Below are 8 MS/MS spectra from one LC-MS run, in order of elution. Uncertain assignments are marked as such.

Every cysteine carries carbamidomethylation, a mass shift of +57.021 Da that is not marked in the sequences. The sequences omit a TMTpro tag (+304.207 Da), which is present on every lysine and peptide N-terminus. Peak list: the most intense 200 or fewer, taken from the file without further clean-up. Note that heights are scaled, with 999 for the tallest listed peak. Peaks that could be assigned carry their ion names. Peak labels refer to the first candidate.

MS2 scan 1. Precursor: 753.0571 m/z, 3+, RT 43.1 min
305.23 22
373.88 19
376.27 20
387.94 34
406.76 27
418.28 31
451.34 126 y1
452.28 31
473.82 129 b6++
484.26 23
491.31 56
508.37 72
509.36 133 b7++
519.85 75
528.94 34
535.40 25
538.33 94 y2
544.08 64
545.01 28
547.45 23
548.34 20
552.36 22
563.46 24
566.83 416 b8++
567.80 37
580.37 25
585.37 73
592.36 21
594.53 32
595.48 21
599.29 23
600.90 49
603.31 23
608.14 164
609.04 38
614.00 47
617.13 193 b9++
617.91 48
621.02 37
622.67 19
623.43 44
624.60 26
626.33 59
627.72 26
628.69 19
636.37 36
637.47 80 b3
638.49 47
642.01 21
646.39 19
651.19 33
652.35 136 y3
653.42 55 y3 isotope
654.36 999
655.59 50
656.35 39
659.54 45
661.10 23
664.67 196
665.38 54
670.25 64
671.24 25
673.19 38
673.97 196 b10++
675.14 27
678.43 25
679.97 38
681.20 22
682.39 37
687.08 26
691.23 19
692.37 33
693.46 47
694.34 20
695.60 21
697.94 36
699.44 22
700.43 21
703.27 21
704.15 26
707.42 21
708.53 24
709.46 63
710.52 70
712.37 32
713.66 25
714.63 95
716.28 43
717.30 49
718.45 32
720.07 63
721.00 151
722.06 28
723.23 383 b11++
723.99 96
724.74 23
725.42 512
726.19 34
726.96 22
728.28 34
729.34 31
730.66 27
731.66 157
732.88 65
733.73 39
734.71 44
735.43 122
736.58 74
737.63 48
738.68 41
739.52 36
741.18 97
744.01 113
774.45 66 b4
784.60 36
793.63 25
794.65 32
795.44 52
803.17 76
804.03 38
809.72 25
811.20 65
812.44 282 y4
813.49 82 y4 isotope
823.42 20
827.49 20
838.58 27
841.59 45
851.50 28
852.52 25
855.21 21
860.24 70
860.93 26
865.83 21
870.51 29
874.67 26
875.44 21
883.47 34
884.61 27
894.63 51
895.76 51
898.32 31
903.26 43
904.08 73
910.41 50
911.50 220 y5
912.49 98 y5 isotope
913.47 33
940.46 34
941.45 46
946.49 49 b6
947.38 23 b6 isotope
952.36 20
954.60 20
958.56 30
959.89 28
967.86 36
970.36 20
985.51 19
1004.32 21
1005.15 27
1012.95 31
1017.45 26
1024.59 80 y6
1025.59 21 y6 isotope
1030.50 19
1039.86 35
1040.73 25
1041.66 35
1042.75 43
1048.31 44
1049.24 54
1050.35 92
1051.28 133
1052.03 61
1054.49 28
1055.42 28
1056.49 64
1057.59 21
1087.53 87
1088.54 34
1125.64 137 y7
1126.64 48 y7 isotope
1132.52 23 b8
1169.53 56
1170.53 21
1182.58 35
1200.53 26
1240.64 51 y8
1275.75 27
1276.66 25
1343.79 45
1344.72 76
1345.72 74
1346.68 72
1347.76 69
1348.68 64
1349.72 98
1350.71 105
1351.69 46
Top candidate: FNAHGDAN[Deamidated]TIVCNSK (0.99)
Monoisotopic mass: 2256.1454 Da
Organism: Homo sapiens

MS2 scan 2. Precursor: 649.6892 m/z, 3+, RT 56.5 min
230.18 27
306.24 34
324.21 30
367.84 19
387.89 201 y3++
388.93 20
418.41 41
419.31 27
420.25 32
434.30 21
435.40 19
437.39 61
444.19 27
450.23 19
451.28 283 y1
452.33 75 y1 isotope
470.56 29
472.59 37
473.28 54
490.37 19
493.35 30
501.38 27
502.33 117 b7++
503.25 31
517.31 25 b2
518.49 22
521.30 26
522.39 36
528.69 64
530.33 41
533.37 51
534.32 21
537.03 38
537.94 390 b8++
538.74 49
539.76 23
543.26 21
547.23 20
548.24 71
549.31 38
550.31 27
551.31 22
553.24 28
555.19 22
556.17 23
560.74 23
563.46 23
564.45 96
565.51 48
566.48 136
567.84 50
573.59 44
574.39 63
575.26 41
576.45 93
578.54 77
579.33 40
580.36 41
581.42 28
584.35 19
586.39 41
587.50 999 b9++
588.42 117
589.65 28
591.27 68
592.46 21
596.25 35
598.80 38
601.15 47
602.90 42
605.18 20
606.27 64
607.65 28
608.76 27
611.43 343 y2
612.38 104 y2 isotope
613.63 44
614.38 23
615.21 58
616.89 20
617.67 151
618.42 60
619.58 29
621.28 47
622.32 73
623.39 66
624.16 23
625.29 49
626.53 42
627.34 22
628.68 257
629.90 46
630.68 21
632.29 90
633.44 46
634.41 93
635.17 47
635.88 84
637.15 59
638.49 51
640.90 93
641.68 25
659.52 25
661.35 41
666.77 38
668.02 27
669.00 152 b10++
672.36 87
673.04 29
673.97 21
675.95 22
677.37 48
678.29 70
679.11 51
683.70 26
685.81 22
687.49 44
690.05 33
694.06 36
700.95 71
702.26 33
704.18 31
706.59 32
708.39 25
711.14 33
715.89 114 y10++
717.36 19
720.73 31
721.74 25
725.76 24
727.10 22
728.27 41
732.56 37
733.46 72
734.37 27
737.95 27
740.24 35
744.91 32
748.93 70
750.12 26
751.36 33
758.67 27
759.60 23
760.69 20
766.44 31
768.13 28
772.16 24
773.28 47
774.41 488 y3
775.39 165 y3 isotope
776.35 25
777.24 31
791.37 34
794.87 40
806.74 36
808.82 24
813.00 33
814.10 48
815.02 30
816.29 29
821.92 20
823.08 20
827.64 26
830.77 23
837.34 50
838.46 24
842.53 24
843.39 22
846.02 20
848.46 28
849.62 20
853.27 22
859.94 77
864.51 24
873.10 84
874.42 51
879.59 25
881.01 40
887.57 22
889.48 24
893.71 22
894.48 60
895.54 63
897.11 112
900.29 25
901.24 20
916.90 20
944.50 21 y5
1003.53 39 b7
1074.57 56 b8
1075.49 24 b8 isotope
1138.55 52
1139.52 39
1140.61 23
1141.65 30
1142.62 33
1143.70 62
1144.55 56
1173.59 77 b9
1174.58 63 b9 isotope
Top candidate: LVNAN[Deamidated]GEAVYCK (0.70) or LVN[Deamidated]ANGEAVYCK (0.25)
The fragments leave the site open.

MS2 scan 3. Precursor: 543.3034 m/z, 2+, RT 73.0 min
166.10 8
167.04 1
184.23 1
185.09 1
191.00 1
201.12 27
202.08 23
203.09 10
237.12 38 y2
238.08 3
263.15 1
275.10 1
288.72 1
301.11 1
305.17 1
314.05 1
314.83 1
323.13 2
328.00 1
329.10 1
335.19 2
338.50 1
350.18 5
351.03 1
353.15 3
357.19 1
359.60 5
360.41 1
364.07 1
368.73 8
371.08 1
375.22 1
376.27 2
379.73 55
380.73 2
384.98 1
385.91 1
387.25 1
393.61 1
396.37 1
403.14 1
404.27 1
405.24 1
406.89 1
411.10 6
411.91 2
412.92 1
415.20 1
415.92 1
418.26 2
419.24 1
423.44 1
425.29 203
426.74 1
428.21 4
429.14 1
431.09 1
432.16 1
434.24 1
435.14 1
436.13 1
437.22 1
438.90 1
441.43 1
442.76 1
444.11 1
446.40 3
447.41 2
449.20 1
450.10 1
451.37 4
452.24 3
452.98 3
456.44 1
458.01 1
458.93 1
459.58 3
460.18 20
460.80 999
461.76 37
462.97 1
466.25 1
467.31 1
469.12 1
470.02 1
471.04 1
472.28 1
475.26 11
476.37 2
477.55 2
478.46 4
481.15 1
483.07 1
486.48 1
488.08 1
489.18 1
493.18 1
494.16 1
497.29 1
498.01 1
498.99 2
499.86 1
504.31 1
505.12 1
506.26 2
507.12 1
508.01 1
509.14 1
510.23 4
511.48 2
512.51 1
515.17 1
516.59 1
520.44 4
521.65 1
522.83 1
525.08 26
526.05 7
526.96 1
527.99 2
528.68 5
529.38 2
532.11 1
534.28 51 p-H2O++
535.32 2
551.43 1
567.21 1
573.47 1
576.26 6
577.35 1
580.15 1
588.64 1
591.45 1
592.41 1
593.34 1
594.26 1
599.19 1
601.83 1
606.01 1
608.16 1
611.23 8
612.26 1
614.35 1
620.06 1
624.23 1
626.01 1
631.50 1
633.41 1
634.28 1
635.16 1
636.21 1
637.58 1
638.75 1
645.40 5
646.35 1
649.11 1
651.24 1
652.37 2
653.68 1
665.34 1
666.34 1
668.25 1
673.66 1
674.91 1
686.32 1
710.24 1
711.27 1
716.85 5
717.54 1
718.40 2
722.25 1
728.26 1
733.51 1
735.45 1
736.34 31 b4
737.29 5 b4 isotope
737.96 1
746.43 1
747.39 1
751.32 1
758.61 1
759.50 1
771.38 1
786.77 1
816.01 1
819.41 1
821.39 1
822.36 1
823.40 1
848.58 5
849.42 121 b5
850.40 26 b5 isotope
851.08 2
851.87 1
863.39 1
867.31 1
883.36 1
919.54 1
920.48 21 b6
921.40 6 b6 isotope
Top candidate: AVTCIAF (0.90)
Monoisotopic mass: 1084.5912 Da
Organism: Homo sapiens
Peptide ends: one end was not made by the enzyme

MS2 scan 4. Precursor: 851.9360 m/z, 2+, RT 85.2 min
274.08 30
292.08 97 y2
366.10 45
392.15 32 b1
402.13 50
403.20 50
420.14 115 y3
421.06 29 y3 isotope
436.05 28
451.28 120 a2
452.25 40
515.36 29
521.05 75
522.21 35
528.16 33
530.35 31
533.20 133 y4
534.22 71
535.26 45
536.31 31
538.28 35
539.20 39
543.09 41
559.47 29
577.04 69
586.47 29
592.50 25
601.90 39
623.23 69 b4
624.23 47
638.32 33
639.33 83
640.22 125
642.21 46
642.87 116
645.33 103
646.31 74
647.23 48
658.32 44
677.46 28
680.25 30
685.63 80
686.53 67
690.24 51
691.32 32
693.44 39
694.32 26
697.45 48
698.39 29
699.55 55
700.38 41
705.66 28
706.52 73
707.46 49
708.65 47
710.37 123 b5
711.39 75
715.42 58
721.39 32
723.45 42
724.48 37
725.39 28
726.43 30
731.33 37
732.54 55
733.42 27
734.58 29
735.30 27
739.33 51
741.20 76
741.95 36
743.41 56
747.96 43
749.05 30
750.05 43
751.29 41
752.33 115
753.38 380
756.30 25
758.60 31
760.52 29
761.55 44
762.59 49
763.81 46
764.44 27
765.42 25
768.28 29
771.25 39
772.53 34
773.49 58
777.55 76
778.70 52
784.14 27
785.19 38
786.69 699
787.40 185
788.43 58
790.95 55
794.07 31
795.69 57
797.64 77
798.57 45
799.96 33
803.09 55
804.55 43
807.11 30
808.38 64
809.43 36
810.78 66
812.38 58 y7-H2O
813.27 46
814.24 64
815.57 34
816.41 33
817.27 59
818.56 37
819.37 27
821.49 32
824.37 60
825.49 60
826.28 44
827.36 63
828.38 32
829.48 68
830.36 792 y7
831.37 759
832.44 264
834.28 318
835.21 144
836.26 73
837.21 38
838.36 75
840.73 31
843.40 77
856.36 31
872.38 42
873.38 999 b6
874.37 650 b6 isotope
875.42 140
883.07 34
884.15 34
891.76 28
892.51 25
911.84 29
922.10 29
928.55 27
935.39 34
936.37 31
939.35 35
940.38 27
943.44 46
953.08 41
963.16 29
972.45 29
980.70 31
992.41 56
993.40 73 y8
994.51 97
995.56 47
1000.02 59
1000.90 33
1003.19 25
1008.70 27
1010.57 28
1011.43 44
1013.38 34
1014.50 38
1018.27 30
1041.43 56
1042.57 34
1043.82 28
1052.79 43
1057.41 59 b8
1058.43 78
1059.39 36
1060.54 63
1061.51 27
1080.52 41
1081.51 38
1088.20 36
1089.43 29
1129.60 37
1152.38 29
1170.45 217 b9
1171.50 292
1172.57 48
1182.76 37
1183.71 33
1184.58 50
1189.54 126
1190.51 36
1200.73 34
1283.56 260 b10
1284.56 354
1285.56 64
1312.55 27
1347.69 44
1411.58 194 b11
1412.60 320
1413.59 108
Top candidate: SSGSSYPSLLQCL (0.99)
Monoisotopic mass: 1701.8568 Da
Organism: Sus scrofa
Peptide ends: one end was not made by the enzyme

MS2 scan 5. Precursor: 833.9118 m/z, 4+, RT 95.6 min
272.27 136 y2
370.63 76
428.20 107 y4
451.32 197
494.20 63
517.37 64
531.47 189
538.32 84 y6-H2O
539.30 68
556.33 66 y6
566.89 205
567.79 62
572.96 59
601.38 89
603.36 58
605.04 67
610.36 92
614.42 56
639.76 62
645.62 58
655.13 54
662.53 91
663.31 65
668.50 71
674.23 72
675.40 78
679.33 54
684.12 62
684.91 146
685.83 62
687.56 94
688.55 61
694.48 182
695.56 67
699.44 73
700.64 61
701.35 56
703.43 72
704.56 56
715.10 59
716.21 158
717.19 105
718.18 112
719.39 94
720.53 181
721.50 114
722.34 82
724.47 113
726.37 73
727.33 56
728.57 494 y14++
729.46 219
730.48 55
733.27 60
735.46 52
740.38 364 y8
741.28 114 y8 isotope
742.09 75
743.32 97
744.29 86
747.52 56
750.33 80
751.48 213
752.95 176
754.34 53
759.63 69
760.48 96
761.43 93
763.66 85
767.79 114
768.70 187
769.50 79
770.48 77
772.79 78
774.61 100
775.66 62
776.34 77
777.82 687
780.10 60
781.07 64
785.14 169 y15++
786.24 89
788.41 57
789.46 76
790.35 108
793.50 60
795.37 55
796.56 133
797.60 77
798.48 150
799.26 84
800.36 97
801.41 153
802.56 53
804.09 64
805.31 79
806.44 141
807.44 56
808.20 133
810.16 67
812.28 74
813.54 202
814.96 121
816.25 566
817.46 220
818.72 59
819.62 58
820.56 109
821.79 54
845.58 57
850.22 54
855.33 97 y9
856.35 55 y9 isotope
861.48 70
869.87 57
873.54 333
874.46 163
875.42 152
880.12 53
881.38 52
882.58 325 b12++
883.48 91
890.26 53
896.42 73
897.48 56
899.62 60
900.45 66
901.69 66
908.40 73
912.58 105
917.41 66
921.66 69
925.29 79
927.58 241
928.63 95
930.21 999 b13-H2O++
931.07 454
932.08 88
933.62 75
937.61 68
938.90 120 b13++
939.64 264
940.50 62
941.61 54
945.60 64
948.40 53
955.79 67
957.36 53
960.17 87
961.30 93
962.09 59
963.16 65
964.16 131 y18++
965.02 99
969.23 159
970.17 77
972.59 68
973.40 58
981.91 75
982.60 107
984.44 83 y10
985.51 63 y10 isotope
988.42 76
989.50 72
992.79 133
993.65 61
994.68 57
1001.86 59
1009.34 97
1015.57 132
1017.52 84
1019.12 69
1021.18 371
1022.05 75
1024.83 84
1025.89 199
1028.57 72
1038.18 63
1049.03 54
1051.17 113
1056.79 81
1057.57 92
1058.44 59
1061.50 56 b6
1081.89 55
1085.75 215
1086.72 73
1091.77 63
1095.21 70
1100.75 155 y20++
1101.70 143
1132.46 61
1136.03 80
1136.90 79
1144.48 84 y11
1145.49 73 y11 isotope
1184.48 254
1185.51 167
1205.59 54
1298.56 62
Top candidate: VEEVNWASWEQTLPTLCEDPSGAGVPR via the M+1 peak (0.90)
Monoisotopic mass: 3330.6151 Da
Organism: Homo sapiens

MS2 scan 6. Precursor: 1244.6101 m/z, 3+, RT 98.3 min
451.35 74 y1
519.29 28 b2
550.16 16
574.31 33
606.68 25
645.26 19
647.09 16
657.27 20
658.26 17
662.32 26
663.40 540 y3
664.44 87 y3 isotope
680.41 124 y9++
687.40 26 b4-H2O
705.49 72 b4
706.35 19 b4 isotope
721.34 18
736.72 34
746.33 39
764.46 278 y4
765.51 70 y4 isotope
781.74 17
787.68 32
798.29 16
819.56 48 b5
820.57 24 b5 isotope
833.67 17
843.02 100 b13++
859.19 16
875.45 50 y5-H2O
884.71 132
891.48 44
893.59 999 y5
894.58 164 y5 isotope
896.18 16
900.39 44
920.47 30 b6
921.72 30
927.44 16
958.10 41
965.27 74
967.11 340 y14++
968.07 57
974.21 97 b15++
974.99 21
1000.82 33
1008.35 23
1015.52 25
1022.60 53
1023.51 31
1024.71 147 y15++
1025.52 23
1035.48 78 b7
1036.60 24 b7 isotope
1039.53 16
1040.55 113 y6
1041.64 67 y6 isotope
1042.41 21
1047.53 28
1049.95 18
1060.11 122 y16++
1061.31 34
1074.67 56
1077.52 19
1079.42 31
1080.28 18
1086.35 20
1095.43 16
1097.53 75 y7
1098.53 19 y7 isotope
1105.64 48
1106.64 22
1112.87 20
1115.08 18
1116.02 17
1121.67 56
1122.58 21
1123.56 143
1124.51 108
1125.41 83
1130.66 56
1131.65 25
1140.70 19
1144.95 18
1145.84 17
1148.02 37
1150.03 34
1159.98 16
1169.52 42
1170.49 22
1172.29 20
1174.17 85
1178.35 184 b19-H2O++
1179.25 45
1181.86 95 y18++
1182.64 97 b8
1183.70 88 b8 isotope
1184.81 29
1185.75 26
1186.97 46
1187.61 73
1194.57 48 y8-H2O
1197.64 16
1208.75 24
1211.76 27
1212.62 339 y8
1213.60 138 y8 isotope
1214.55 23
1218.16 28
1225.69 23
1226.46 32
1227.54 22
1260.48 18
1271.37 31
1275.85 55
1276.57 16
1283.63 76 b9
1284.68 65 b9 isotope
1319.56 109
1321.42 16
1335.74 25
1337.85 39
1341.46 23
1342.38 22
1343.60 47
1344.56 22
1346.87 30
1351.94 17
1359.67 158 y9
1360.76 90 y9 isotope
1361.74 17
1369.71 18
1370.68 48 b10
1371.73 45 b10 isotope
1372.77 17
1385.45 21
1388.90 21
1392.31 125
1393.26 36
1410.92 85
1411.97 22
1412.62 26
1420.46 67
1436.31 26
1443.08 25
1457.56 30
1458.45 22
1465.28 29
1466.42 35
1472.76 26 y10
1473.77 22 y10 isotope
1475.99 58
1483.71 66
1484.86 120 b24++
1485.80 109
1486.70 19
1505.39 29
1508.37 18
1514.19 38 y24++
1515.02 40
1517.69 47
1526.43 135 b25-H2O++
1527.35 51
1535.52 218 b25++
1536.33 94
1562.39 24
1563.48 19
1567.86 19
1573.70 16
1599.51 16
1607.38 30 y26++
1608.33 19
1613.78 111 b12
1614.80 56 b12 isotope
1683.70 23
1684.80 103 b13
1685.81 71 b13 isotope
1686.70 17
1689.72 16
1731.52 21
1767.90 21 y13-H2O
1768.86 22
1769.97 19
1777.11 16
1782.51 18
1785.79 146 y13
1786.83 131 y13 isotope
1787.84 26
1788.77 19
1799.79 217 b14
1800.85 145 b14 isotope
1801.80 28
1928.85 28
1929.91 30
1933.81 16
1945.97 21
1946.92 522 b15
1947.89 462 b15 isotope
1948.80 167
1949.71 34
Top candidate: TLSVNTDFTSDQADFPDTLFN[Deamidated]GFETPDK (0.99)
Monoisotopic mass: 3730.8023 Da
Organism: Homo sapiens

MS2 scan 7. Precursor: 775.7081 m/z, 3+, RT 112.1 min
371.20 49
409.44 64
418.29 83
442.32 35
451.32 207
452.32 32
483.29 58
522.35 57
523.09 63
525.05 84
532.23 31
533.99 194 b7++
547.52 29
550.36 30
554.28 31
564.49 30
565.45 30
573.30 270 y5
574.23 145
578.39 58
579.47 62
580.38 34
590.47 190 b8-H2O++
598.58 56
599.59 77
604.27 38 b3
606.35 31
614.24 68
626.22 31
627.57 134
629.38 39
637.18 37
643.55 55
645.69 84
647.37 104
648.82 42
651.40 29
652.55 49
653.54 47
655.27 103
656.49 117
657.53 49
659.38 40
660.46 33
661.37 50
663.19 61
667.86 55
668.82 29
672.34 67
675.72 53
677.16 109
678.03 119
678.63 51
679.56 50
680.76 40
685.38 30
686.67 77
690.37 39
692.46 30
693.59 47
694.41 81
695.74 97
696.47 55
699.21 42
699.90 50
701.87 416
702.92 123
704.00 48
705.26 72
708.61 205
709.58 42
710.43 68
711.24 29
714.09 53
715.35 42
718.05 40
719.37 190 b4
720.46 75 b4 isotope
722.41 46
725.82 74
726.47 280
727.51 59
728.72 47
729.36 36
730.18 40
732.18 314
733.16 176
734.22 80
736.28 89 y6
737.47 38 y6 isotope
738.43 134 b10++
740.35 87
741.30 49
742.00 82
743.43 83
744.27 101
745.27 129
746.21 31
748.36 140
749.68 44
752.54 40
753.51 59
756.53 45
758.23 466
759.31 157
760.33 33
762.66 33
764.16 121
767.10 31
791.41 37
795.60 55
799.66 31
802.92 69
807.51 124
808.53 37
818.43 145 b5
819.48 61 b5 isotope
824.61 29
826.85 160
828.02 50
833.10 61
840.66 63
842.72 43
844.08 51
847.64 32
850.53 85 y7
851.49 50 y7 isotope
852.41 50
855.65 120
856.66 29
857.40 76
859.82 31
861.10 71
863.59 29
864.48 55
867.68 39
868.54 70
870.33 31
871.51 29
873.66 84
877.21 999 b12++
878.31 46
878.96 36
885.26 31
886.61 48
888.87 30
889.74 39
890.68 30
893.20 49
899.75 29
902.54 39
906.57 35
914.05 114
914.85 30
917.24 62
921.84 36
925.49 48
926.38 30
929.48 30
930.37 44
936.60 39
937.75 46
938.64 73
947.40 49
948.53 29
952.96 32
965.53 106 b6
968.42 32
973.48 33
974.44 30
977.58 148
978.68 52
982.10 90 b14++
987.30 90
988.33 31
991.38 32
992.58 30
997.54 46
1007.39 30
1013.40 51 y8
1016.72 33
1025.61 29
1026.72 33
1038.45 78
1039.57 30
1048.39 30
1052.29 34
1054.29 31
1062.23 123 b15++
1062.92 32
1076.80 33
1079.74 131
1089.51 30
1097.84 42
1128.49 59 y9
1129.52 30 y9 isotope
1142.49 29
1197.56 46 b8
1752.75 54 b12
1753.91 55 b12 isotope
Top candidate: VAEDVFTMDYNYPLCAL (0.90)
Monoisotopic mass: 2324.1029 Da
Organism: Homo sapiens
Peptide ends: one end was not made by the enzyme

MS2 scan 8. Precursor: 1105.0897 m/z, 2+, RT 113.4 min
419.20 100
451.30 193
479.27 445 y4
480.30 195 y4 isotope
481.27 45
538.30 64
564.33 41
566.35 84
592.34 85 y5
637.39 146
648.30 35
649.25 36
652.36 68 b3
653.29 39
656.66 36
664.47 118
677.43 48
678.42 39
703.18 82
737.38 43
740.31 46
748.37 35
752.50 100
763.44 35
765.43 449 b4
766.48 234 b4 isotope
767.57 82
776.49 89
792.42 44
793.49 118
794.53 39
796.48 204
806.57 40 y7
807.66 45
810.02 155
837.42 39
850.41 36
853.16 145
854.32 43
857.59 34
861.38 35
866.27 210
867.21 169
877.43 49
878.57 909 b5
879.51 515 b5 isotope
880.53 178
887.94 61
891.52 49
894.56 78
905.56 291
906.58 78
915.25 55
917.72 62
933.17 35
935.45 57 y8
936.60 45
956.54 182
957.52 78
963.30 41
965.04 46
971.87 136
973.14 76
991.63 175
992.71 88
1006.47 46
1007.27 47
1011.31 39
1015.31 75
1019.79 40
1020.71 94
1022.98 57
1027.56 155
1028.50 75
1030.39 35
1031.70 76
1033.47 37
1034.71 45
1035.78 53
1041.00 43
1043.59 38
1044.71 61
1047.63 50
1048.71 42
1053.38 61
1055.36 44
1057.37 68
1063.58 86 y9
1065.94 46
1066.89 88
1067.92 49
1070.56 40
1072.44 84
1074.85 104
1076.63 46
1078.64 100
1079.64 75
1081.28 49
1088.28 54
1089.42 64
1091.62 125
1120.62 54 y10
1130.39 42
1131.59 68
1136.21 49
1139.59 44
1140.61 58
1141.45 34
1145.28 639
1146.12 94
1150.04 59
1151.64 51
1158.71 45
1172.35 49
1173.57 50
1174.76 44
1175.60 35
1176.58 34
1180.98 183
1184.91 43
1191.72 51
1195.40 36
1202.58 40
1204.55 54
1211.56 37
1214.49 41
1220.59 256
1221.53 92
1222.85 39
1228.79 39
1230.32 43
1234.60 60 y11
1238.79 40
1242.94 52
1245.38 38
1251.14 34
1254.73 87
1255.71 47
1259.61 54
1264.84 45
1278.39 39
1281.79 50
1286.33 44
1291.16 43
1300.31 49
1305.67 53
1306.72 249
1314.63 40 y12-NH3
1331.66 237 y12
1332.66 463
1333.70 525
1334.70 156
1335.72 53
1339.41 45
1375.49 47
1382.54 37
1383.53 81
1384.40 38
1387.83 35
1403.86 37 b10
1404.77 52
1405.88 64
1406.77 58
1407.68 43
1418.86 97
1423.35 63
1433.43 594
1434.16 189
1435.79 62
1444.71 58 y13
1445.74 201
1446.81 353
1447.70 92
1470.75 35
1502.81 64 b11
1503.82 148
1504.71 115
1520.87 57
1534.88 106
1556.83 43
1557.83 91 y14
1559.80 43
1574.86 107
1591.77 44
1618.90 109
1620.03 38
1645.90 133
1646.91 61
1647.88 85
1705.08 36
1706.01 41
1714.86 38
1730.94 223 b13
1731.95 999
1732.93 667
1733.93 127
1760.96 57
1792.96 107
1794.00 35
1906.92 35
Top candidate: AEFILPNGQEVDLPISY (0.90)
Monoisotopic mass: 2208.1639 Da
Organism: Homo sapiens
Peptide ends: one end was not made by the enzyme

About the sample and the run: The sample was prepared from Homo sapiens. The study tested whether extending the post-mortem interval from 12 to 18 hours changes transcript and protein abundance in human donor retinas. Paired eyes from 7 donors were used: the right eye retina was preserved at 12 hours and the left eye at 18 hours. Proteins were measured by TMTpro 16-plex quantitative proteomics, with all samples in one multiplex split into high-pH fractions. Recorded for this sample: material: retina (macular punch inferior to fovea); mixed in multiplex: post-mortem interval 12 h and 18 h, 7 donors; fraction: high pH fraction 25% acetonitrile. The digest was prepared with trypsin. Recorded with CID fragmentation (instrument: Orbitrap Eclipse). Fragment tolerance: 0.5 m/z.